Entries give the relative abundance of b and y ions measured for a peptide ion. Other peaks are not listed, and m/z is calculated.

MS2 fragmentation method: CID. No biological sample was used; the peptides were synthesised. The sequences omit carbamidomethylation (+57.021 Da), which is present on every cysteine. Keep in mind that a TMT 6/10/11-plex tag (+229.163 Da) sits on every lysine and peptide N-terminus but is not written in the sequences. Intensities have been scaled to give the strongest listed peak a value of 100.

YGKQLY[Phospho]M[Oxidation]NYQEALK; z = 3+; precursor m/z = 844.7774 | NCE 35
376.276  73.00% y1, 393.234  15.00% b1, 404.260  21.00% b3++, 450.255  7.00% b2, 468.289  49.00% b4++, 489.360  58.98% y2,
490.784  13.00% y6++, 524.831  31.01% b5++, 560.397  100.00% y3, 621.323  1.00% y8++, 646.346  64.01% b6++, 689.440  95.02% y4,
719.864  24.00% b7++, 742.838  4.00% y9++, 776.885  37.99% b8++, 799.380  23.00% y10++, 807.513  22.00% b3, 858.417  49.00% b9++,
863.410  3.00% y11++, 922.446  93.99% b10++, 935.571  13.00% b4, 980.561  46.00% y6, 986.968  91.99% b11++, 1022.486  85.99% b12++,
1042.039  2.00% y12++, 1048.656  20.00% b5, 1070.549  16.00% y13++, 1079.028  56.98% b13++, 1094.604  27.00% y7, 1241.640  8.00% y8,
1291.685  9.00% b6, 1484.669  6.00% y9, 1597.753  4.00% y10

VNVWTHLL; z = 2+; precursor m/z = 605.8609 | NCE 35
245.186  2.00% y2, 329.239  1.00% b1, 382.245  7.00% y3, 483.293  85.01% y4, 540.314  100.00% b7++, 542.350  3.00% b3,
728.429  6.00% b4, 829.477  31.01% b5, 882.483  1.00% y7, 966.536  5.00% b6

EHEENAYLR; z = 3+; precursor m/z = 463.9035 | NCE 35
175.119  12.00% y1, 226.137  3.00% y3++, 248.639  26.00% b2++, 288.203  28.00% y2, 313.161  85.01% b3++, 318.677  3.00% y5++,
359.213  18.01% b1, 377.682  95.02% b4++, 383.198  1.00% y6++, 434.704  66.99% b5++, 447.719  7.00% y7++, 451.266  58.98% y3,
470.222  16.00% b6++, 496.272  100.00% b2, 516.249  3.00% y8++, 522.303  39.99% y4, 551.754  11.00% b7++, 608.296  8.00% b8++,
625.314  11.00% b3, 636.346  75.98% y5, 754.357  4.00% b4, 765.389  29.00% y6, 894.432  5.00% y7

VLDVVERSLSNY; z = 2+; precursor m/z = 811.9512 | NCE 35
296.124  1.00% y2, 329.239  20.00% b1, 383.156  2.00% y3, 442.323  13.00% b2, 484.246  1.00% y8++, 520.819  8.00% b7++,
557.350  100.00% b3, 564.335  6.00% b8++, 620.877  11.00% b9++, 656.418  18.99% b4, 664.393  11.00% b10++, 721.414  81.98% b11++,
739.373  25.00% y6, 755.486  21.00% b5, 868.416  10.00% y7, 884.529  22.00% b6, 967.484  14.00% y8, 1040.630  2.00% b7,
1066.553  91.02% y9, 1127.662  1.00% b8, 1181.580  22.00% y10, 1240.746  4.00% b9, 1294.664  37.99% y11, 1327.778  2.00% b10

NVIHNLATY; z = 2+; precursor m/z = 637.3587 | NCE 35
283.129  2.00% y2, 347.216  6.00% b4++, 404.237  38.99% b5++, 443.282  3.00% b2, 460.779  71.00% b6++, 467.250  1.00% y4,
496.298  100.00% b7++, 546.822  42.99% b8++, 556.366  16.00% b3, 581.293  2.00% y5, 693.424  13.00% b4, 718.352  5.00% y6,
807.467  5.00% b5, 831.436  1.00% y7, 920.552  4.00% b6, 991.589  4.00% b7

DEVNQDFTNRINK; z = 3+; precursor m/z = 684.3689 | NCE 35
345.197  8.00% b1, 376.276  6.00% y1, 380.256  1.00% y4++, 437.277  2.00% y5++, 474.240  10.00% b2, 490.319  13.00% y2,
561.335  100.00% y7++, 573.308  11.00% b3, 603.403  13.00% y3, 618.849  3.00% y8++, 687.351  2.00% b4, 724.852  11.00% b10++,
739.899  8.00% y10++, 759.504  1.00% y4, 781.394  4.00% b11++, 789.433  21.00% y11++, 815.410  6.00% b5, 838.416  8.00% b12++,
853.955  23.00% y12++, 930.437  71.00% b6, 1077.505  3.00% b7, 1121.663  2.00% y7, 1178.553  1.00% b8

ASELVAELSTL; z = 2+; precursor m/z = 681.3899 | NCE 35
233.150  11.11% y2, 320.182  22.21% y3, 433.266  22.21% y4, 562.308  22.21% y5, 633.345  33.32% y6, 729.434  55.55% b5,
800.472  44.42% b6, 929.514  100.00% b7, 1042.598  88.84% b8, 1129.630  44.42% b9

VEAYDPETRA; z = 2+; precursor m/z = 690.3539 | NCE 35
329.239  2.00% b1, 344.667  2.00% y6++, 347.204  14.00% y3, 426.198  1.00% y7++, 458.281  5.00% b2, 461.717  2.00% y8++,
526.238  1.00% y9++, 529.318  3.00% b3, 573.299  95.02% y5, 645.830  5.00% b9++, 807.409  100.00% b5, 851.389  1.00% y7,
904.461  1.00% b6, 922.427  7.00% y8, 1033.504  9.00% b7, 1051.469  2.00% y9